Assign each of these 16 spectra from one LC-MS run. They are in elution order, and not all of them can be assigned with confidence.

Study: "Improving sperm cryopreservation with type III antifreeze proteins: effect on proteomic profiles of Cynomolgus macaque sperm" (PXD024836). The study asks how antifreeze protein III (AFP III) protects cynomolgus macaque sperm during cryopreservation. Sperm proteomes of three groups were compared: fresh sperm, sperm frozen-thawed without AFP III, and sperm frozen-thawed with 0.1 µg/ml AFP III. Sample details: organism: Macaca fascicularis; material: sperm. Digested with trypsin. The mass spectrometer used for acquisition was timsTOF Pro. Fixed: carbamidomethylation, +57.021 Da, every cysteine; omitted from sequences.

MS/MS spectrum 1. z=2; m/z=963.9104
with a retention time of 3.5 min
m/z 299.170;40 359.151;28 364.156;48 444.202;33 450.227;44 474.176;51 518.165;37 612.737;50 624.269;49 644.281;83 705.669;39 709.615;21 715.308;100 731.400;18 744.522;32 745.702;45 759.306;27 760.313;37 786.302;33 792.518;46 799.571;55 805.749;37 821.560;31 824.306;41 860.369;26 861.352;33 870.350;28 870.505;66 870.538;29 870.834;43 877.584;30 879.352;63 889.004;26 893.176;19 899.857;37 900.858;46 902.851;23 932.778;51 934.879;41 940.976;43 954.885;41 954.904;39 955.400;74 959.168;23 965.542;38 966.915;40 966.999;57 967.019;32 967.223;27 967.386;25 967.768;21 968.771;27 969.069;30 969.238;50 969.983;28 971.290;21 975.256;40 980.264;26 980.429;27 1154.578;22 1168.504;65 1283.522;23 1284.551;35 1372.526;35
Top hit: AVQETDDTSHQEAACHK
Reliability: favoured, 70%
Next best: none
Fragment matches: {"299.170": "b(3)", "359.151": "QET internal", "444.202": "y(3)", "474.176": "QETD internal", "644.281": "b(6)", "715.308": "y(6)", "759.306": "b(7)", "860.369": "b(8)", "870.350": "y(15)-17^2+", "954.904": "prec-18^2+", "955.400": "prec-17^2+", "980.429": "y(8)", "1168.504": "y(10)", "1283.522": "y(11)"}

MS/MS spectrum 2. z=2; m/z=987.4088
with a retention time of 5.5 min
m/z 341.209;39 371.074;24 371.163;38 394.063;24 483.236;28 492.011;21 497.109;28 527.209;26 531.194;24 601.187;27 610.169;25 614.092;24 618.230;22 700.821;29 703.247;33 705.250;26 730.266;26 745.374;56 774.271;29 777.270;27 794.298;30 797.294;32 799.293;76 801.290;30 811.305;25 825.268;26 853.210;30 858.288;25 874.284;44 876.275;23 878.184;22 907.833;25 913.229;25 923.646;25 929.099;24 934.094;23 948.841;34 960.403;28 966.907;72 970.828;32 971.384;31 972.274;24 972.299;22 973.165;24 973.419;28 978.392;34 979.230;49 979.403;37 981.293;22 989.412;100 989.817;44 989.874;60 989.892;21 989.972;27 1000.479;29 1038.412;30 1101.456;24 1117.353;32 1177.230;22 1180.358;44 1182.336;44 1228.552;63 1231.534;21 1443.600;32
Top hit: QNQCSQPK[Carbamyl]GNQCCPPK
Reliability: outside chance, 30%
Next best: QNQCSQPKGNQCCPPK[Carbamyl] (outside chance, 10%)
The site of the modification is ambiguous.
Fragment matches, assuming the first: {"371.163": "b(3)", "483.236": "y(4)-18", "531.194": "b(4)", "618.230": "b(5)", "960.403": "y(8)", "1228.552": "y(10)"}

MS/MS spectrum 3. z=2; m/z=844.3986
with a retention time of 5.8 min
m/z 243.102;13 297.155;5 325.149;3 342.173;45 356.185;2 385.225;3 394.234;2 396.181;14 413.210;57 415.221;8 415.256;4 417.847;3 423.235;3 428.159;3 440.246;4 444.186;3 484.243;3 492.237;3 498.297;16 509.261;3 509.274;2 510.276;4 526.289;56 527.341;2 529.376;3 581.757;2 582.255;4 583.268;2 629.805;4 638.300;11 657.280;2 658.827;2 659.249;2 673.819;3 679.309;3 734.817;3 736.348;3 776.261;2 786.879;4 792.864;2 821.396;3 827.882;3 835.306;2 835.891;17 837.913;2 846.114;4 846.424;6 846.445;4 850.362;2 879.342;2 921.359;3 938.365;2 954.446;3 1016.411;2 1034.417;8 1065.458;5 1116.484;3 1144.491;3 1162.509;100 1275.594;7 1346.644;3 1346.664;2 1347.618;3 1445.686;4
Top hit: NQVAIPSQDQEHGHK
Reliability: probable, 90%
Next best: none
Bonds covered: 7 of 14 | Specificity: one end was not made by the enzyme
Fragment matches: {"325.149": "b(3)-17", "342.173": "b(3)", "396.181": "b(4)-17", "413.210": "b(4)", "498.297": "a(5)", "509.261": "b(5)-17", "526.289": "b(5)", "581.757": "y(10)^2+", "638.300": "y(11)^2+", "673.819": "y(12)^2+", "835.891": "prec-17^2+", "850.362": "y(7)", "1065.458": "y(9)", "1144.491": "y(10)-18", "1162.509": "y(10)", "1275.594": "y(11)", "1347.618": "b(12)", "1445.686": "y(13)"}

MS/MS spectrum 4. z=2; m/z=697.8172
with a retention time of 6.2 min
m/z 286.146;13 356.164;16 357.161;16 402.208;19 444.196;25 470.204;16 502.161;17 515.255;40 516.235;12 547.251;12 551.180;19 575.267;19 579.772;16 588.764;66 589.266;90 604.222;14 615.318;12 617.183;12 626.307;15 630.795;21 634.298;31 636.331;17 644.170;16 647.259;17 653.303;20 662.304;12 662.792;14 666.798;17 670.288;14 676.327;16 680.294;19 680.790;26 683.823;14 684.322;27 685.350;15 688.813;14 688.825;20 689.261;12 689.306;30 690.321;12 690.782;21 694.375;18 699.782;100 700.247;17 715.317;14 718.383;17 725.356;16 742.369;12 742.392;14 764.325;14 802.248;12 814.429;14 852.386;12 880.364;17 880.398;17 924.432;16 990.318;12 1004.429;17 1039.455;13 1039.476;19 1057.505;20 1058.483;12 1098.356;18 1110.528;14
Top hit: AFHNEAQ[Ammonia-loss]VNPER
Reliability: outside chance, 35%
Next best: none
Fragment matches: {"286.146": "y(2)-18", "515.255": "y(4)", "579.772": "y(10)-18^2+", "588.764": "y(10)^2+", "589.266": "y(10)^2+ 13C", "653.303": "y(11)-18^2+", "662.304": "y(11)^2+", "670.288": "b(6)", "688.825": "prec-18^2+", "689.306": "prec-17^2+", "725.356": "y(6)", "880.398": "b(8)", "1039.476": "y(9)"}

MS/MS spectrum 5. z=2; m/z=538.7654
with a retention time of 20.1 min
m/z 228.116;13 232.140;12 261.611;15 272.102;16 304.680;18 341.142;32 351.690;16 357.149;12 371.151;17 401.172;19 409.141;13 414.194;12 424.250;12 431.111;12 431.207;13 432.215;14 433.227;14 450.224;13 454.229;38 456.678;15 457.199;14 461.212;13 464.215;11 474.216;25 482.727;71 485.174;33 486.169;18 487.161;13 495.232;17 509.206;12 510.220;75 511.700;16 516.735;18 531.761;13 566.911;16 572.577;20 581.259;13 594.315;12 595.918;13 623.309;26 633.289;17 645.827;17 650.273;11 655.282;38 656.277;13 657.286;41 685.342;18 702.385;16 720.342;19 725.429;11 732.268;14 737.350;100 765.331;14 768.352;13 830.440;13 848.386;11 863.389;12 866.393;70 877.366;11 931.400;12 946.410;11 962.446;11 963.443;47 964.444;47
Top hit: LPENLYN[Deamidated]GR
Reliability: secure, 98%
Next best: none
Bonds covered: 6 of 8
Fragment matches: {"232.140": "y(2)", "341.142": "PEN internal", "454.229": "b(4)", "510.220": "y(4)", "623.309": "y(5)", "737.350": "y(6)", "848.386": "y(7)-18", "866.393": "y(7)", "946.410": "y(8)-17", "963.443": "y(8)", "964.444": "y(8) 13C"}

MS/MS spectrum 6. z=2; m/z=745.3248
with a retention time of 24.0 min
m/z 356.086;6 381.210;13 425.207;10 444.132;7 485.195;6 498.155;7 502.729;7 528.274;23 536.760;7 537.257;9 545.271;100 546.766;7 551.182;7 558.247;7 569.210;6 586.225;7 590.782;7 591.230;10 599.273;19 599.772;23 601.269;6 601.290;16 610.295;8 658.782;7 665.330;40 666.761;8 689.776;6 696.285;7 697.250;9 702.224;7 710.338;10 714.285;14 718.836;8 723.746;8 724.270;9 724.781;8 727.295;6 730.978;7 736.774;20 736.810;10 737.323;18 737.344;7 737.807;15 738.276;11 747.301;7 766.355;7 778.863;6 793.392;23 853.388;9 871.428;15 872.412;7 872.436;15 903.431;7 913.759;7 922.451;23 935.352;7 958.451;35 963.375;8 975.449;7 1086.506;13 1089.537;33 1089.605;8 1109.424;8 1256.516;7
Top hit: CQ[Ammonia-loss]EPAQQHFFSK
Reliability: favoured, 70%
Next best: none
Fragment matches: {"381.210": "y(3)", "425.207": "PAQQ internal", "498.155": "b(4)", "528.274": "y(4)", "536.760": "y(9)-17^2+", "537.257": "y(9)-17^2+ 13C", "545.271": "y(9)^2+", "551.182": "b(5)-18", "569.210": "b(5)", "601.290": "y(10)-17^2+", "665.330": "y(5)", "697.250": "b(6)", "736.810": "prec-17^2+", "793.392": "y(6)", "903.431": "y(7)-18", "975.449": "y(8)-17", "1089.537": "y(9)", "1109.424": "b(9)", "1256.516": "b(10)"}

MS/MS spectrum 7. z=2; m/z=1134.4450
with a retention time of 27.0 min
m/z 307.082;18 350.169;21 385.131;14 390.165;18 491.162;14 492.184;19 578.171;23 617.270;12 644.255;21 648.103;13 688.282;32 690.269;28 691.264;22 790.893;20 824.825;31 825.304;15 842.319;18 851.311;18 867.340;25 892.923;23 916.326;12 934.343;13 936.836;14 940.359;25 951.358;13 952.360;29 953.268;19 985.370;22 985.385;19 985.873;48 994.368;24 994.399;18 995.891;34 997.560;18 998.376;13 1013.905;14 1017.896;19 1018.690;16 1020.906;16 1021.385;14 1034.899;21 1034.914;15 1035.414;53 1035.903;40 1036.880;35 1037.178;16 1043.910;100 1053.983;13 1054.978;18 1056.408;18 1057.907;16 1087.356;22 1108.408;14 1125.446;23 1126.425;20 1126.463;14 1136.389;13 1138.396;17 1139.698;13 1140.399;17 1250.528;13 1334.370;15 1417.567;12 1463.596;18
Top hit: VGDTEGEYHTASSENCYSVY
Reliability: secure, 99%
Next best: none
Bonds covered: 10 of 19 | Specificity: one end was not made by the enzyme
Fragment matches: {"350.169": "y(3)-18", "688.282": "b(7)", "691.264": "y(5)", "934.343": "y(7)", "985.385": "b(18)-18^2+", "985.873": "b(18)-17^2+", "994.399": "b(18)^2+", "1021.385": "y(8)", "1034.914": "b(19)-18^2+", "1035.414": "b(19)-17^2+", "1043.910": "b(19)^2+", "1056.408": "y(18)^2+", "1108.408": "y(9)", "1125.446": "prec-18^2+", "1417.567": "y(12)", "1463.596": "b(14)"}

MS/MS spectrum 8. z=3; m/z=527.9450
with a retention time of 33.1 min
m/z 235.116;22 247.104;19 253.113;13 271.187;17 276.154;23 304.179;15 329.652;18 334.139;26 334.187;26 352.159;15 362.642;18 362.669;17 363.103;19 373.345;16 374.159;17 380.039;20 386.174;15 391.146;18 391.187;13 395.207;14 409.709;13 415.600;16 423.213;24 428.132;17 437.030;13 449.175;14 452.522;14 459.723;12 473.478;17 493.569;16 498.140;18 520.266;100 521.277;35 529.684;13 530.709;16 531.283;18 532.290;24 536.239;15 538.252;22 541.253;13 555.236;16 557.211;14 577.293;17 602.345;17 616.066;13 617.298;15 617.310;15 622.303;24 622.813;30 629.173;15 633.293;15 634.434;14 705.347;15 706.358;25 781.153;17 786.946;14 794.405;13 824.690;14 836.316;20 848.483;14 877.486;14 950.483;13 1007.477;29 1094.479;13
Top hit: IKPHVDSVWPFEK
Reliability: uncertain, 60%
Next best: none
Fragment matches: {"276.154": "y(2)", "423.213": "y(3)", "520.266": "y(4)", "622.303": "y(10)^2+", "706.358": "y(5)", "1007.477": "y(8)"}

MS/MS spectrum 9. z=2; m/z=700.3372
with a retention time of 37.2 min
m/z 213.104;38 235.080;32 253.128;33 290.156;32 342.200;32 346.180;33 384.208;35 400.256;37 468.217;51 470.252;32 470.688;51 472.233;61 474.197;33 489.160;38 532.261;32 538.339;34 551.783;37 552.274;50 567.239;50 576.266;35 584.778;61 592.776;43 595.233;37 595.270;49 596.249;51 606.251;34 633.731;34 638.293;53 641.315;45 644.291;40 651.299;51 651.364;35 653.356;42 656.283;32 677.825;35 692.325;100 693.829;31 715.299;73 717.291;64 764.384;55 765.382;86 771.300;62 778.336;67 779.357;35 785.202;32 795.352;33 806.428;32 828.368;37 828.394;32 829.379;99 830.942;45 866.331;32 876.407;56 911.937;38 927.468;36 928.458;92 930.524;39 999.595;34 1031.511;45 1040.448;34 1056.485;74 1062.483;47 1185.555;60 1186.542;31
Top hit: TLQ[Deamidated]EVLTM[Oxidation]EYR
Reliability: uncertain, 40%
Next best: TLQEVLTM[Oxidation]EYR as its M+1 isotope (outside chance, 35%)
A deamidated peptide is hard to tell from a heavier isotope of the unmodified one.
Fragment matches, assuming the first: {"596.249": "y(4)-18", "641.315": "y(10)-17^2+", "715.299": "y(5)", "764.384": "y(6)-64", "828.394": "y(6)", "927.468": "y(7)", "1056.485": "y(8)", "1062.483": "b(9)", "1185.555": "y(9)"}

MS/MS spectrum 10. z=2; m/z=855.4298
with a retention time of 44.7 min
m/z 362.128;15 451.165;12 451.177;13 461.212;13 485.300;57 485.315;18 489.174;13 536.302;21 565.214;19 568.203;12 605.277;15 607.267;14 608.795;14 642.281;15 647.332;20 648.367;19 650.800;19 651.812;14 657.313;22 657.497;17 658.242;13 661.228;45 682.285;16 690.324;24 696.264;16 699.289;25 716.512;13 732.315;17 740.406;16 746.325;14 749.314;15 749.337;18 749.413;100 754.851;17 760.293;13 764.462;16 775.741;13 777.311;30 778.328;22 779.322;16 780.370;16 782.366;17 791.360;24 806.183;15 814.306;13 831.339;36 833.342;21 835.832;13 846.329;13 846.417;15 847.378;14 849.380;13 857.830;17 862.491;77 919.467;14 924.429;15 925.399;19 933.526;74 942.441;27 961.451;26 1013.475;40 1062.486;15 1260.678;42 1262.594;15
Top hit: CAAFNNVAITYPIQK
Reliability: probable, 90%
Next best: none
Bonds covered: 6 of 14 | Specificity: one end was not made by the enzyme
Fragment matches: {"485.315": "y(4)", "648.367": "y(5)", "661.228": "b(6)-17", "749.337": "a(7)", "749.413": "y(6)", "760.293": "b(7)-17", "777.311": "b(7)", "831.339": "b(8)-17", "846.417": "prec-18^2+", "862.491": "y(7)", "933.526": "y(8)", "961.451": "b(9)", "1062.486": "b(10)", "1260.678": "y(11)"}

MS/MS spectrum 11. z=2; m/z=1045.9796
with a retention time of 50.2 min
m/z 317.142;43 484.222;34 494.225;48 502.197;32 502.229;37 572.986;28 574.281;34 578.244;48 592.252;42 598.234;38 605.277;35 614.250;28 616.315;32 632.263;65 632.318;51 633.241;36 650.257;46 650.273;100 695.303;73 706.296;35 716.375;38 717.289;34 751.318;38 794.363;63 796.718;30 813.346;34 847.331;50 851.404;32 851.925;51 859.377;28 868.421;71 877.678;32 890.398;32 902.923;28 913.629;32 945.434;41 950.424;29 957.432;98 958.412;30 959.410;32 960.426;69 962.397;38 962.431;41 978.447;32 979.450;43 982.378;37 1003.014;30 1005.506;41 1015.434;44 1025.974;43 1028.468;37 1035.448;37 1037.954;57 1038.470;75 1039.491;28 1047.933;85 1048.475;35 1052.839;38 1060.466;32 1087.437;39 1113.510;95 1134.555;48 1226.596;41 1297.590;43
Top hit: TTSTQMTNIGVYVSNMTDK
Reliability: probable, 90%
Next best: none
Bonds covered: 9 of 18 | Specificity: one end was not made by the enzyme
Fragment matches: {"317.142": "STQ internal", "494.225": "y(4)", "605.277": "y(11)-17^2+", "632.263": "b(6)-18", "633.241": "b(6)-17", "650.273": "b(6)", "695.303": "y(6)", "751.318": "b(7)", "794.363": "y(7)", "957.432": "y(8)", "960.426": "b(9)-18", "978.447": "b(9)", "1035.448": "b(10)", "1038.470": "y(9)-18", "1113.510": "y(10)", "1134.555": "b(11)", "1226.596": "y(11)", "1297.590": "b(12)"}

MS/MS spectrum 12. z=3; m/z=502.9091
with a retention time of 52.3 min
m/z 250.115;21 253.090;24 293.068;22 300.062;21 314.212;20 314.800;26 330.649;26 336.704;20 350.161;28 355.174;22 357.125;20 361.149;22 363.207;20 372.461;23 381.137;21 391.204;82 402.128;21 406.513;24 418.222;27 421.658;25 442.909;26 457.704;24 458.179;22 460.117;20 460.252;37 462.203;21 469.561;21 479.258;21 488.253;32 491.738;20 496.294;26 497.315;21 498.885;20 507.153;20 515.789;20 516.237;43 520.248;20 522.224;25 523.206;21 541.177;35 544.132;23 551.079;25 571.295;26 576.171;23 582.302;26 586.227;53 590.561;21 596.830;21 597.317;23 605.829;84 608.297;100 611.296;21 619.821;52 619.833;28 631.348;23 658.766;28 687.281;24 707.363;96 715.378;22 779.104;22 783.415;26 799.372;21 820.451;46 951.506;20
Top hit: TPS[Phospho]LAHLVTCLSK
Reliability: outside chance, 30%
Next best: none
Fragment matches: {"361.149": "VTC internal", "479.258": "y(8)^2+", "491.738": "b(9)-18^2+", "605.829": "y(11)-98^2+", "608.297": "y(5)", "687.281": "b(6)", "707.363": "y(6)", "820.451": "y(7)"}

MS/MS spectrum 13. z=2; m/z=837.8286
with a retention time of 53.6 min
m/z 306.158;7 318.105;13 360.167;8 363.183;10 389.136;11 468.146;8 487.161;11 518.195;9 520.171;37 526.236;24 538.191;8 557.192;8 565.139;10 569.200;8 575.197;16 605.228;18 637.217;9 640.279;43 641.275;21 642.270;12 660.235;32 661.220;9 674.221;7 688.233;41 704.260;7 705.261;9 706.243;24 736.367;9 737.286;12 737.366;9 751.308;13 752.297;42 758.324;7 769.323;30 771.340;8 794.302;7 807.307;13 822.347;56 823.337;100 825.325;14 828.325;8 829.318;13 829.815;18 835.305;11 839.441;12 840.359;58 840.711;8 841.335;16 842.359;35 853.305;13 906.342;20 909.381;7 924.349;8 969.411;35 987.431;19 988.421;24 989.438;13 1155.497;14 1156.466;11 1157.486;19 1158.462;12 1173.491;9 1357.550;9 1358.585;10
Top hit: AMDSDWFAE[Dehydrated]NYMGR
Reliability: favoured, 70%
Next best: none
Fragment matches: {"318.105": "b(3)", "363.183": "y(3)", "520.171": "b(5)", "526.236": "y(4)", "640.279": "y(5)", "688.233": "b(6)-18", "706.243": "b(6)", "751.308": "y(6)", "822.347": "y(7)", "829.318": "prec-17^2+", "829.815": "prec-17^2+ 13C", "835.305": "b(7)-18", "853.305": "b(7)", "906.342": "b(8)-18", "924.349": "b(8)", "969.411": "y(8)", "1155.497": "y(9)", "1357.550": "y(11)"}

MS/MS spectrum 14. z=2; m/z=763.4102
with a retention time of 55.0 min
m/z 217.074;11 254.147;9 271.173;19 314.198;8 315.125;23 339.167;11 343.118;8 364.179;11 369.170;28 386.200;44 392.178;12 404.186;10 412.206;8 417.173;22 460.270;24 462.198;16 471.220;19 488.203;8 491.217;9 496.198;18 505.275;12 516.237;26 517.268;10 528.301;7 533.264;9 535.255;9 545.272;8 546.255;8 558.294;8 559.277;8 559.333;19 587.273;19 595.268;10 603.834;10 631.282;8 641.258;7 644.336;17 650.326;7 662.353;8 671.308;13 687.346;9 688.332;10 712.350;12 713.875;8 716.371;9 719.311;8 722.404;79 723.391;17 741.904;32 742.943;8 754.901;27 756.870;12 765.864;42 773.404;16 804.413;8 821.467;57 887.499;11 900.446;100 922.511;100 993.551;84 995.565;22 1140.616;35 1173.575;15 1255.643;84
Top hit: VK[Carbamyl]DFATVYVEAIK
Reliability: probable, 90%
Next best: none
Bonds covered: 9 of 12
Fragment matches: {"254.147": "b(2)-17", "271.173": "b(2)", "369.170": "b(3)-17", "386.200": "b(3)", "392.178": "YVE internal", "460.270": "y(4)", "516.237": "b(4)-17", "533.264": "b(4)", "559.333": "y(5)", "587.273": "b(5)-17", "687.346": "b(6)-18", "713.875": "y(12)^2+", "722.404": "y(6)", "754.901": "prec-17^2+", "804.413": "b(7)", "821.467": "y(7)", "922.511": "y(8)", "993.551": "y(9)", "1140.616": "y(10)", "1255.643": "y(11)"}

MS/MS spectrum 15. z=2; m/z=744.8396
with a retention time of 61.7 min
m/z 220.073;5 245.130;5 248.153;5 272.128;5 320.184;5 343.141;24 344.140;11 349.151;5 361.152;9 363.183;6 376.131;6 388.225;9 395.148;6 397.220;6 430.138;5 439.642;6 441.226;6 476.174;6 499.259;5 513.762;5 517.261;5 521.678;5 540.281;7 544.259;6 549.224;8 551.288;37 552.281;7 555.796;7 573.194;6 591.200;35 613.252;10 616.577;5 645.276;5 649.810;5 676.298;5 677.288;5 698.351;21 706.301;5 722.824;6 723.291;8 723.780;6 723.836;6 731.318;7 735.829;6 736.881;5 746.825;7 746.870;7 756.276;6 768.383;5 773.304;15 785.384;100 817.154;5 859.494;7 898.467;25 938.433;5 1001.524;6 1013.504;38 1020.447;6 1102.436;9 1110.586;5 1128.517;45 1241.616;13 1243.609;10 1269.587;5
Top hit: CSIDDLSFYVNR
Reliability: secure, 99%
Next best: none
Bonds covered: 7 of 11 | Specificity: one end was not made by the enzyme
Fragment matches: {"220.073": "a(2)", "272.128": "y(2)-17", "343.141": "b(3)-18", "344.140": "IDD internal", "361.152": "b(3)", "388.225": "y(3)", "441.226": "y(7)-17^2+", "476.174": "b(4)", "551.288": "y(4)", "573.194": "b(5)-18", "591.200": "b(5)", "698.351": "y(5)", "735.829": "prec-18^2+", "773.304": "b(7)-18", "785.384": "y(6)", "898.467": "y(7)", "1128.517": "y(9)"}

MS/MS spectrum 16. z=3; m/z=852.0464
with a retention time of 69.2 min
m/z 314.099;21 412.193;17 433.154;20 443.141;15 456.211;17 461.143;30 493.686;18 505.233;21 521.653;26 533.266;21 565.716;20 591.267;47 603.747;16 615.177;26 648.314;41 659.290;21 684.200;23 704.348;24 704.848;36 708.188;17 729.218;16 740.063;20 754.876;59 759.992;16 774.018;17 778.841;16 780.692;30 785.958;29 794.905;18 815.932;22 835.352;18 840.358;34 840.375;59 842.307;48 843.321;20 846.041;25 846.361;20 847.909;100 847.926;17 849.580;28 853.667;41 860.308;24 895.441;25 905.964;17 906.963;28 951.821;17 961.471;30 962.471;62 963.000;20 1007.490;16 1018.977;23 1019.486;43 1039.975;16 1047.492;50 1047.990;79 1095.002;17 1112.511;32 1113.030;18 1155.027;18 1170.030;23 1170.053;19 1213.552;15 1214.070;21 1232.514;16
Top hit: ESDEGDNLWTLLSSPSTHHIGVC
Reliability: probable, 90%
Next best: none
Bonds covered: 8 of 22 | Specificity: one end was not made by the enzyme
Fragment matches: {"314.099": "b(3)-18", "412.193": "y(7)^2+", "433.154": "a(4)", "443.141": "b(4)-18", "461.143": "b(4)", "591.267": "y(11)^2+", "615.177": "b(6)-18", "704.348": "y(13)^2+", "704.848": "y(13)^2+ 13C", "729.218": "b(7)-18", "754.876": "y(14)^2+", "842.307": "b(8)-18", "846.041": "prec-18^3+", "846.361": "prec-17^3+", "847.926": "y(15)^2+", "860.308": "b(8)", "895.441": "y(16)-18^2+", "961.471": "y(17)^2+", "1018.977": "y(18)^2+", "1019.486": "y(18)^2+ 13C", "1047.492": "y(19)^2+", "1047.990": "y(19)^2+ 13C"}